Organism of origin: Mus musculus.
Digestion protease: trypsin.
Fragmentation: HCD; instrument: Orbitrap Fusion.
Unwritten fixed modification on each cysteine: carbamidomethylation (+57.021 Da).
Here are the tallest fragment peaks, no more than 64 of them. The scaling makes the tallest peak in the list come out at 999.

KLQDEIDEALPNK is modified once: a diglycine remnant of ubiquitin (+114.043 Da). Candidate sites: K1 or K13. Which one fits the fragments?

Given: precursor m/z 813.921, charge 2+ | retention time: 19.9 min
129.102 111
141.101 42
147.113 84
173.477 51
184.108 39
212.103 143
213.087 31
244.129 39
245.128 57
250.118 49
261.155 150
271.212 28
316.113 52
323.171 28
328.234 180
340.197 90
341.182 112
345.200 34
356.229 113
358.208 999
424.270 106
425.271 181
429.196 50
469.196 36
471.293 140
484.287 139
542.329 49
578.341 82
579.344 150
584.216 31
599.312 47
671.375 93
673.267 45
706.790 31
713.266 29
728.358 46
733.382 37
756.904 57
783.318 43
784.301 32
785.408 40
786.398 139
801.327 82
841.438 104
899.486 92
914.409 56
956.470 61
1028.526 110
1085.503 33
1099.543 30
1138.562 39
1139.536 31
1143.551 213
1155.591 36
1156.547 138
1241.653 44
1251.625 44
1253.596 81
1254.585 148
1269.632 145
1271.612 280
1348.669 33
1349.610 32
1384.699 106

The signal assigned to y3 at 358.208, y10 at 1143.551 and y11 at 1271.612 is compatible with K1 and not with K13. The site is K1: K(gg)LQDEIDEALPNK.

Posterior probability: 99%
Fragment matches: 129.102 y1-H2O | 147.113 y1 | 184.108 PN-CO internal | 212.103 PN internal | 244.129 y2-NH3 | 261.155 y2 | 316.113 DEA internal | 328.234 a2 | 340.197 y3-H2O | 341.182 y3-NH3 | 356.229 b2 | 358.208 y3 | 429.196 IDEA internal | 471.293 y4 | 484.287 b3 | 542.329 y5 | 599.312 b4 | 671.375 y6 | 728.358 b5 | 786.398 y7 | 841.438 b6 | 899.486 y8 | 956.470 b7 | 1028.526 y9 | 1085.503 b8 | 1143.551 y10 | 1156.547 b9 | 1251.625 b10-H2O | 1253.596 y11-H2O | 1254.585 y11-NH3 | 1269.632 b10 | 1271.612 y11 | 1348.669 b11-H2O | 1384.699 y12